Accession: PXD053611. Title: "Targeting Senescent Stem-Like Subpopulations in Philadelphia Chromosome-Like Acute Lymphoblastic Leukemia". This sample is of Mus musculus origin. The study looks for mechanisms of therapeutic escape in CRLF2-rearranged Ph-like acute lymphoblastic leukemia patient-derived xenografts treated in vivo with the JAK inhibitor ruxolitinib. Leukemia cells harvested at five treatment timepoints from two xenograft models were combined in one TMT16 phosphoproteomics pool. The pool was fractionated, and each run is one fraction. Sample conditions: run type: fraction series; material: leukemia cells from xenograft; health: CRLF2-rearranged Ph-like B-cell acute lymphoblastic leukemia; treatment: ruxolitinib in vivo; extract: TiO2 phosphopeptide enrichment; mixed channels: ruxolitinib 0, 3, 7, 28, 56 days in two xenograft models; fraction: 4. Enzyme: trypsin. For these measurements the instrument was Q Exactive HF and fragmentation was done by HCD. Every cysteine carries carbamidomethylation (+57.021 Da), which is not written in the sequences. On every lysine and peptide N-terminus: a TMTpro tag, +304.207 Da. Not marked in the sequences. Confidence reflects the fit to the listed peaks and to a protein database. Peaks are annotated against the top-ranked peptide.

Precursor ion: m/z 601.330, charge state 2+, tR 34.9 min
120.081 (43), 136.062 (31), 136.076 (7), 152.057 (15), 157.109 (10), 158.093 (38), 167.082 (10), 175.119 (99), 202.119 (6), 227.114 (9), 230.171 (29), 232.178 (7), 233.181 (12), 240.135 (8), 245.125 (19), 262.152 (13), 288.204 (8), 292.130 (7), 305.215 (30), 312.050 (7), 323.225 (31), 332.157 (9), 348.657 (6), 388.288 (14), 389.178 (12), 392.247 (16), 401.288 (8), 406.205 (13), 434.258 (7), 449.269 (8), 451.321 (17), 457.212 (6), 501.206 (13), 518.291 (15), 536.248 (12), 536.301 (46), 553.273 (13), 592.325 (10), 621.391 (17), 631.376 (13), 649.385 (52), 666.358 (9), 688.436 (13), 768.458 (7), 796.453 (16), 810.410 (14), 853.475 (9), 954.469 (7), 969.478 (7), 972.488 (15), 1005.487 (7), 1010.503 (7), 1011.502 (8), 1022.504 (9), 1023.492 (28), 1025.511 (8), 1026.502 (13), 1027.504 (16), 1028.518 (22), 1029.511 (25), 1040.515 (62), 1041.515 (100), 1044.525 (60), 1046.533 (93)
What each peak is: 120.081 immonium F, 157.109 y_1-H2O+, 158.093 y_1-NH3+, 175.119 y_1+, 245.125 y_2-NH3+, 262.152 y_2+, 292.130 internal FGS, 305.215 intact tag, 332.157 y_3-NH3+, 389.178 y_4-NH3+, 392.247 b_1+, 406.205 y_4+, 449.269 b_2+, 518.291 b_3-H2O+, 536.248 y_5-NH3+, 536.301 b_3+, 553.273 y_5+, 592.325 precursor-H2O++, 621.391 a_4+, 631.376 b_4-H2O+, 649.385 b_4+, 666.358 y_6+, 768.458 a_5+, 796.453 b_5+, 810.410 y_8+, 853.475 b_6+
Best hit: SGSLFGSSR
Confidence: 0.99
Modifications: only the fixed ones
Matched intensity: 42%
Backbone bonds with an ion: 8 of 8
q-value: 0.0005
Protein's organism: Mus musculus
Measured neutral mass: 1200.645 Da